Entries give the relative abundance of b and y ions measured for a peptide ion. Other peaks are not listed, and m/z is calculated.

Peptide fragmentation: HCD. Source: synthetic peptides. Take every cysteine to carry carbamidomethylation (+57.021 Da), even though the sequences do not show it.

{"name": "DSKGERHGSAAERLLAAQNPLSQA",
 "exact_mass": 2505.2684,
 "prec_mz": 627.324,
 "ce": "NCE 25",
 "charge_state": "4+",
 "mz": [664.6717, 996.5039, 626.6574, 305.1456, 763.7280, 218.1135, 697.0226, 939.4825, 734.7173, 726.0454, 515.2824, 560.2922, 583.9712, 839.9346, 875.4532, 804.4161, 536.6132],
 "ab": [100, 19, 17, 9, 9, 8, 8, 6, 6, 4, 3, 2, 2, 2, 1, 1, 1],
 "label": ["b19+++", "b19++", "b18+++", "y3", "b22+++", "y2", "b20+++", "b18++", "b21+++", "y21+++", "y5", "b16+++", "b17+++", "b16++", "b17++", "b15++", "b15+++"]}

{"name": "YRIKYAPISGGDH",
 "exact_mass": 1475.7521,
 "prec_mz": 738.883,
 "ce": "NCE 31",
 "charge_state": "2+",
 "mz": [156.0768, 1321.6899, 472.1786, 661.3486, 682.3155, 795.4512, 271.1037, 385.1466, 1005.5880, 753.3526, 1206.6630, 320.1717, 561.3508, 916.4159, 1157.5950, 1092.6200, 328.1252, 724.4141, 1149.6415],
 "ab": [100, 56, 37, 37, 34, 33, 23, 21, 20, 12, 9, 9, 8, 8, 6, 6, 6, 5, 5],
 "label": ["y1", "b12", "y5", "b12++", "y7", "b6", "y2", "y4", "b8", "y8", "b11", "b2", "b4", "y9", "y11", "b9", "y3", "b5", "b10"]}

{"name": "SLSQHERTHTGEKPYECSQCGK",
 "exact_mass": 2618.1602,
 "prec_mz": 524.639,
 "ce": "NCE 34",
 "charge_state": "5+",
 "mz": [579.2555, 735.3251, 364.1649, 201.1234, 739.2862, 204.1343, 689.6388, 538.7653, 564.7261, 1128.4448, 868.3287, 772.3294, 721.8056, 147.1128, 492.2235, 682.3155, 682.3211, 1031.3921, 628.7736, 589.2891, 709.9886, 646.6246, 370.1467, 470.2358, 746.3686, 530.2657, 416.2140, 876.4266, 807.0220, 680.9779, 1076.5232, 627.6344, 455.2165, 290.1314],
 "ab": [100, 98, 66, 61, 55, 40, 38, 37, 33, 32, 32, 28, 25, 25, 23, 16, 16, 16, 13, 12, 12, 11, 10, 9, 9, 9, 8, 8, 7, 7, 7, 6, 4, 3],
 "label": ["y5", "y18+++", "y3", "b2", "y6", "y2", "y17+++", "b9++", "y9++", "y9", "y7", "y13++", "y12++", "y1", "y4", "b6", "b12++", "y8", "y10++", "b10++", "b18+++", "y16+++", "y6++", "b8++", "b13++", "b14+++", "b4", "b15++", "y20+++", "b17+++", "b9", "b16+++", "b12+++", "y5++"]}

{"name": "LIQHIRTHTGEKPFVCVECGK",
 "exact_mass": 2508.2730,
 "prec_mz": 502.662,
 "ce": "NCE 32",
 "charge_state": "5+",
 "mz": [752.3066, 493.2075, 364.1649, 592.2759, 719.0227, 673.3364, 204.1343, 147.1128, 851.3750, 548.2517, 586.6652, 227.1754, 1095.4962, 705.3312, 376.6569, 553.6423, 643.8518, 635.6417, 755.8550, 707.8993, 640.0087, 998.4434, 500.2960, 761.7089, 429.5703, 612.2992, 355.2340],
 "ab": [100, 89, 83, 65, 53, 33, 33, 29, 29, 28, 25, 21, 21, 17, 17, 12, 12, 12, 11, 9, 9, 9, 8, 6, 5, 5, 4],
 "label": ["y6", "y4", "y3", "y5", "y18+++", "y17+++", "y2", "y1", "y7", "y9++", "b15+++", "b2", "y9", "y12++", "y6++", "b14+++", "b11++", "y16+++", "y13++", "b12++", "b16+++", "y8", "b8++", "y19+++", "b11+++", "y10++", "b3"]}